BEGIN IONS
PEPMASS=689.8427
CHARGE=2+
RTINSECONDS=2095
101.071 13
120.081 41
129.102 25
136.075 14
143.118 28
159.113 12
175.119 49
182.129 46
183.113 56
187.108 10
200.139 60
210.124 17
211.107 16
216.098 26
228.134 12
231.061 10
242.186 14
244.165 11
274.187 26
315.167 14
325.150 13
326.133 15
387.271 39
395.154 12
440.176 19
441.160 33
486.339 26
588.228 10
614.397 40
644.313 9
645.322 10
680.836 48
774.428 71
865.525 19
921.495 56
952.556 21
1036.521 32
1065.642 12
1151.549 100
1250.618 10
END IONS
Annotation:
175.119,y1
274.187,y2
387.271,y3
486.339,y4
614.397,y5
774.428,y6
921.495,y7
1036.521,y8
1151.549,y9
1250.618,y10
228.134,b2
210.124,b2-H2O
211.107,b2-NH3
325.150,b3-H2O
326.133,b3-NH3
440.176,b4-H2O
441.160,b4-NH3
588.228,b5-NH3
101.071,a1
200.139,a2
315.167,a3
680.836,parent-H2O++
231.061,internal-DD
120.081,immonium F
Possible identities:
* QVDDFC(+57.02)QVIVR | 99%
Share of listed intensity explained: 70%
Backbone bonds with an ion: 10 of 10
Order taken from the database: none

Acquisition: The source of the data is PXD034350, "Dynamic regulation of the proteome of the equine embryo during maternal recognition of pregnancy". The biological material was derived from Equus caballus. The peptides come from proteins digested with trypsin. The measurements used Q Exactive HF as the mass spectrometer and HCD for fragmentation.